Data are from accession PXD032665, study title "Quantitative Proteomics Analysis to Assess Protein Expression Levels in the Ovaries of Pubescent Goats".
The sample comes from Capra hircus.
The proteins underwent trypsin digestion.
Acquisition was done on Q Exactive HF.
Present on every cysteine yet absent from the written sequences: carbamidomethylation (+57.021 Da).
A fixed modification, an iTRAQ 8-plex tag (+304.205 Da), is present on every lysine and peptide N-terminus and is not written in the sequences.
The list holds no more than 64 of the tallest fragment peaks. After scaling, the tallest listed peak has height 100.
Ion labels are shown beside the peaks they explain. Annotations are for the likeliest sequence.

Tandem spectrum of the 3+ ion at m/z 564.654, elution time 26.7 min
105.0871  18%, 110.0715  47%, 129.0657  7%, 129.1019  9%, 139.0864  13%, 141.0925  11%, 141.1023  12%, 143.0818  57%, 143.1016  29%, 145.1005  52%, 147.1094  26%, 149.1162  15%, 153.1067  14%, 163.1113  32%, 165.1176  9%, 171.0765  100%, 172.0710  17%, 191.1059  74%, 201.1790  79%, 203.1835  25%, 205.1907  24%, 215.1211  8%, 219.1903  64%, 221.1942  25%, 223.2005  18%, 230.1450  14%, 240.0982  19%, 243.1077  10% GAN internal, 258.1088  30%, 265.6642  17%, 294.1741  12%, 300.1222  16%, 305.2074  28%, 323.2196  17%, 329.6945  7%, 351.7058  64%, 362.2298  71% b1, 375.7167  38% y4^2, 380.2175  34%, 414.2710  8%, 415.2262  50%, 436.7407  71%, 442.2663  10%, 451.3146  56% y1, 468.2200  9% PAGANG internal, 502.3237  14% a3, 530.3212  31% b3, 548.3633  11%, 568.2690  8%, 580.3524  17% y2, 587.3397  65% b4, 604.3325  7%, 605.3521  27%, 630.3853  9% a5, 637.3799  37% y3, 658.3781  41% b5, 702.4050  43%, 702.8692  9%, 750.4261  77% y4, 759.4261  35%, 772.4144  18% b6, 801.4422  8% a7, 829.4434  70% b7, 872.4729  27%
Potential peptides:
  GPAGANGLP(ox)GEK (confidence 0.90)
Chemical formula: C59[13C]14H122N20[15N]2O23 | Calculated mass: 1690.9464 Da | Cleavages seen: 10 of 11 | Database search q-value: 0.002 | Residues whose order the peaks leave open: P2-A3